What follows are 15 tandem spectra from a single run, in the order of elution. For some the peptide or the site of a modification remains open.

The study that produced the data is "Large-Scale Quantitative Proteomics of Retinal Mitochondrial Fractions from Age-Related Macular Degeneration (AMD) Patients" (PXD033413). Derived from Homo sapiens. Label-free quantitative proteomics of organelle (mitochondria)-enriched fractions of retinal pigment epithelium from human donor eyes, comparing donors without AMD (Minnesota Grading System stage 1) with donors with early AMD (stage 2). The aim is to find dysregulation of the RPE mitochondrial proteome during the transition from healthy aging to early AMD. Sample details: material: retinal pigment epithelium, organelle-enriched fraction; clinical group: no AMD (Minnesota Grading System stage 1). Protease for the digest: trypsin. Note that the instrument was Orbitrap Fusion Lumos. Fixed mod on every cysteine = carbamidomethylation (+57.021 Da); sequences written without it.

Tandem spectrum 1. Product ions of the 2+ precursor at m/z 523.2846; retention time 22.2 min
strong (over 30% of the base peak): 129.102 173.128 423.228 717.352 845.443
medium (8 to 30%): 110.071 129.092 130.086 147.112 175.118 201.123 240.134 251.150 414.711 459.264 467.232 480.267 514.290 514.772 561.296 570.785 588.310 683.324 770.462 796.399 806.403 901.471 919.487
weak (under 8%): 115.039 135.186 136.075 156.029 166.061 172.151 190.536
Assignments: [(175.12, "y1"), (459.26, "y4"), (588.31, "y5"), (717.35, "y6"), (845.44, "y7"), (423.23, "y7^2"), (201.12, "b2"), (414.71, "y7-17^2"), (173.13, "a2"), (514.77, "prec-17^2")]
Peptide call: SLKEEGVQR - 0.95
Modifications: none
Formula: C43H76N14O16
Share of listed intensity explained: 45%
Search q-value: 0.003
Observed mass: 1044.555 Da

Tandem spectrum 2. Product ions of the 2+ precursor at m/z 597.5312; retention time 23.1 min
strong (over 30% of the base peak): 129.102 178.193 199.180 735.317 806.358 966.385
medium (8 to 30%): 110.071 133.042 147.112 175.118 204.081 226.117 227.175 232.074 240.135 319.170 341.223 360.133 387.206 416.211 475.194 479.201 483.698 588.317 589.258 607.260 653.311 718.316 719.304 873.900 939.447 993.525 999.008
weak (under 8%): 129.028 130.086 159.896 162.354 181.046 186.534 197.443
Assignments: no ion series assigned
Peptide call: unknown
Observed mass: 1193.048 Da

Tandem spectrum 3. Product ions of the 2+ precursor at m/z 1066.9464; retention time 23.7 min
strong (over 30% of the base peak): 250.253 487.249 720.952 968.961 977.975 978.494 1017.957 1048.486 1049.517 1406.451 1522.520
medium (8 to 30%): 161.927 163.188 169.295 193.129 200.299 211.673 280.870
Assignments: no ion series assigned
Peptide call: not identified
Observed mass: 2131.878 Da

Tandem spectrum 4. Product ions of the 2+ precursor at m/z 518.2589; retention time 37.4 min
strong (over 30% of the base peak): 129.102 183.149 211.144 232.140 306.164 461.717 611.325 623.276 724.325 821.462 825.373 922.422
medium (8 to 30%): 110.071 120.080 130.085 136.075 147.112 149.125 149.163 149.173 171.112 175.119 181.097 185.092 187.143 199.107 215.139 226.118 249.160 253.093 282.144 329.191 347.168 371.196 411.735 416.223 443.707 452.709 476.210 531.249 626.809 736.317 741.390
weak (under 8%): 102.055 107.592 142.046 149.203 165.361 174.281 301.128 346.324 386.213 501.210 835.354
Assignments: no ion series assigned
Peptide call: unknown
Observed mass: 1034.503 Da

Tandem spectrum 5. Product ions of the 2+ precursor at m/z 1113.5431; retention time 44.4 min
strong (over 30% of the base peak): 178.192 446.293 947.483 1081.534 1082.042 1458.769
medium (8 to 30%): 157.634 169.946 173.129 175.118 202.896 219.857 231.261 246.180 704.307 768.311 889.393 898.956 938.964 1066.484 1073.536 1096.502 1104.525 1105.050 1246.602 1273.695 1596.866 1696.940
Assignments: no ion series assigned
Peptide call: no reliable match
Observed mass: 2225.072 Da

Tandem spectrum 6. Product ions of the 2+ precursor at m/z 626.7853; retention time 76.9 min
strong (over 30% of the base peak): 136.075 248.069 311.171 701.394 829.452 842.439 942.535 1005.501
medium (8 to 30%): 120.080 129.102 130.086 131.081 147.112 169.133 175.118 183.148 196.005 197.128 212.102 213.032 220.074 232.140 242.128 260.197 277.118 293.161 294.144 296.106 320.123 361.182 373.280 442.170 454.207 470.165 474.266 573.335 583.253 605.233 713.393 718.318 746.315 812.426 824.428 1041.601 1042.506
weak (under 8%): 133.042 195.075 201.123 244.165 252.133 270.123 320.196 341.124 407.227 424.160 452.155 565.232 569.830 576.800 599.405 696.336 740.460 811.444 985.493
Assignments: no ion series assigned
Peptide call: no peptide assigned
Observed mass: 1251.556 Da

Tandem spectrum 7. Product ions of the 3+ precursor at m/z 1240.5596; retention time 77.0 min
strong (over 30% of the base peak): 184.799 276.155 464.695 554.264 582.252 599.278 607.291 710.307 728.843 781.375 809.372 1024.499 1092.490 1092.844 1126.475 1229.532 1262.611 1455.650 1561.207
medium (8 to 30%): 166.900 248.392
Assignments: no ion series assigned
Peptide call: no peptide assigned
Observed mass: 3718.657 Da

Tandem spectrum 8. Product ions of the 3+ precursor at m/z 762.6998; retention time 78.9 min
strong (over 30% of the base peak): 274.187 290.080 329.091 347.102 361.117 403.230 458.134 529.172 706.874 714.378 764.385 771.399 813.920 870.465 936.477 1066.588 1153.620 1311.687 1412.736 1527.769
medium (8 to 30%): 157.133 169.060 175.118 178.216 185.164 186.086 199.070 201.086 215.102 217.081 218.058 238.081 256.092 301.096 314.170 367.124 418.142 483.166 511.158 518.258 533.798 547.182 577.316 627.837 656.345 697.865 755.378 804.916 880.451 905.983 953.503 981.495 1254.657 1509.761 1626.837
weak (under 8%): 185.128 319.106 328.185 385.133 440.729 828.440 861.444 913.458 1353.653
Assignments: no ion series assigned
Peptide call: no confident match
Observed mass: 2285.078 Da

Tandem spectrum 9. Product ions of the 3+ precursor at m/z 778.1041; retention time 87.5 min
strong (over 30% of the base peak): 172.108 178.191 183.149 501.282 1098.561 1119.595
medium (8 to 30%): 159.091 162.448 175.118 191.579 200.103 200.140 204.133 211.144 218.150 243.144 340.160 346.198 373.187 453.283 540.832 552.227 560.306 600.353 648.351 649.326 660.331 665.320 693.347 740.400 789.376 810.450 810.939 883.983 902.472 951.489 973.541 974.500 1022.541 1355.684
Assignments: [(218.15, "y2"), (1022.54, "y9"), (1119.60, "y10"), (560.31, "y10^2"), (810.45, "y15^2"), (883.98, "y16^2"), (211.14, "b2"), (200.14, "y2-18"), (183.15, "a2"), (373.19, "PGFA internal"), (453.28, "PLNK internal"), (501.28, "PGFAK internal"), (600.35, "PLNKF internal")]
Peptide call: IPLNKFPGFAKPGTEQYLLAK - 0.90
Modifications: none
Formula: C112H174N26O28
Share of listed intensity explained: 40%
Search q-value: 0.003
Observed mass: 2331.290 Da

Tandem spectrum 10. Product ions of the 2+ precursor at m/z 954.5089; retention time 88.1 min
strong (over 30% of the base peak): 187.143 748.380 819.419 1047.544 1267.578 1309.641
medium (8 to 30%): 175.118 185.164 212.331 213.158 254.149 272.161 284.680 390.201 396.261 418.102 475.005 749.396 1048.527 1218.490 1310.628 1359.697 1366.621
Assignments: no ion series assigned
Peptide call: none found
Observed mass: 1907.003 Da

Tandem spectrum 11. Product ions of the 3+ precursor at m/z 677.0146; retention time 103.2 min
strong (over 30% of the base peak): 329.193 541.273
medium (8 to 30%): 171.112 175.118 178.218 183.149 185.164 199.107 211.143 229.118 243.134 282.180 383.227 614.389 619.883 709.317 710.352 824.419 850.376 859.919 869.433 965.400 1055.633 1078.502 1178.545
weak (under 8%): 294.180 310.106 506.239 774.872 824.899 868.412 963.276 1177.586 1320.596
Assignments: no ion series assigned
Peptide call: unassigned
Observed mass: 2028.022 Da

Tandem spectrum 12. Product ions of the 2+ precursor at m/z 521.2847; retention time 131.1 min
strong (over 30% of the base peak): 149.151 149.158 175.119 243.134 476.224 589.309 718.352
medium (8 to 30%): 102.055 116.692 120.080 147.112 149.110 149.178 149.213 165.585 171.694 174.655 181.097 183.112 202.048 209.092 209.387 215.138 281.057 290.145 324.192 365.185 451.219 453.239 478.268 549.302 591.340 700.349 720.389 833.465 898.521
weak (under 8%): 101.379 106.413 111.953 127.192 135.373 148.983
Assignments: [(147.11, "y1"), (365.19, "y3"), (478.27, "y4"), (720.39, "y6"), (833.47, "y7"), (209.09, "b2"), (451.22, "b4"), (181.10, "a2"), (102.06, "Imm-E")]
Peptide call: (-17.03)-QPIELLSMK - 0.90
Modifications: cyclisation to pyroglutamate on the N-terminus
Formula: C47H80N10O14S
Share of listed intensity explained: 15%
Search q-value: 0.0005
Observed mass: 1040.555 Da

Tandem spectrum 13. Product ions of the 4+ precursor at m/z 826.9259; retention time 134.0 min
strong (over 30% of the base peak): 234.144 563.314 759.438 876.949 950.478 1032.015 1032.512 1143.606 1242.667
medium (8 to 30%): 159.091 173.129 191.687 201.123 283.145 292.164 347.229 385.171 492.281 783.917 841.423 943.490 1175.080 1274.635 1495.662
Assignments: [(234.14, "y2"), (347.23, "y3"), (783.92, "y14^2"), (841.42, "y15^2"), (876.95, "y16^2"), (950.48, "y17^2"), (1032.02, "y18^2"), (201.12, "b2"), (492.28, "b4"), (563.31, "b5"), (759.44, "b7"), (1143.61, "b11"), (1242.67, "b12"), (173.13, "a2"), (292.16, "YK internal"), (385.17, "PTGE internal"), (159.09, "Imm-W"), (1032.51, "y18^2 13C")]
Peptide call: VTYKAPVPTGEVYFADSFDRGTLSGWILSK - 0.90
Modifications: none
Formula: C154H230N36O45
Share of listed intensity explained: 86%
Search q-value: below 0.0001
Observed mass: 3303.674 Da

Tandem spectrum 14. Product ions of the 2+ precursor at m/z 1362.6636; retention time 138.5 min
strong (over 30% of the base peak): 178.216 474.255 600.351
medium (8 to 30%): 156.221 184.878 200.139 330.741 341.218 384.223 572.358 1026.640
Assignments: [(474.26, "y4"), (600.35, "b5"), (572.36, "a5"), (341.22, "NLI internal")]
Peptide call: MKNLIPFDQMTIEDLNEAFPETK - 0.60
Observed mass: 2723.313 Da

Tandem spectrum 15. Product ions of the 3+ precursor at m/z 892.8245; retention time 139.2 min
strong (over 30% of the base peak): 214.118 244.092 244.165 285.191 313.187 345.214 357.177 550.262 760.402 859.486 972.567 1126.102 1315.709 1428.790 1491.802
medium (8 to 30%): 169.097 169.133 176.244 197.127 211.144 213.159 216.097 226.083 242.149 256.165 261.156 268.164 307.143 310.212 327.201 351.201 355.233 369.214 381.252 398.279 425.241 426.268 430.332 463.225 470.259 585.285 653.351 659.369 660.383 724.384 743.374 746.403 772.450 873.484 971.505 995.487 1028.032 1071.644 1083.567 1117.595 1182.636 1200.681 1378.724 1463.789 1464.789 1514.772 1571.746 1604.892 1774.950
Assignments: [(261.16, "y2"), (463.23, "y4"), (550.26, "y5"), (760.40, "y7"), (873.48, "y8"), (1514.77, "y13"), (971.51, "y17^2"), (1028.03, "y18^2"), (1126.10, "y20^2"), (1182.64, "y21^2"), (214.12, "b3"), (313.19, "b4"), (426.27, "b5"), (743.37, "y7-17"), (1117.60, "y20-17^2"), (285.19, "a4"), (242.15, "AAV internal"), (310.21, "VLP internal"), (355.23, "AAVL internal"), (369.21, "PISA internal"), (425.24, "PVLD internal")]
Peptide call: AAAVLPVLDLAQRQNGWLPISAMNK - 0.90
Modifications: none
Formula: C120H198N34O33S
Share of listed intensity explained: 39%
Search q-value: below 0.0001
Observed mass: 2675.452 Da
Further peaks fit a co-eluting peptide: NEILDEVISLSQVTPK, 2+, precursor 892.98. Ions: b2 244.09, y2 244.17, y3 345.21, b3 357.18, b4 470.26, b5 585.29, y6 659.37, y7 772.45, y8 859.49, y9 972.57, y10 1071.64, y11 1200.68, y12 1315.71, y13 1428.79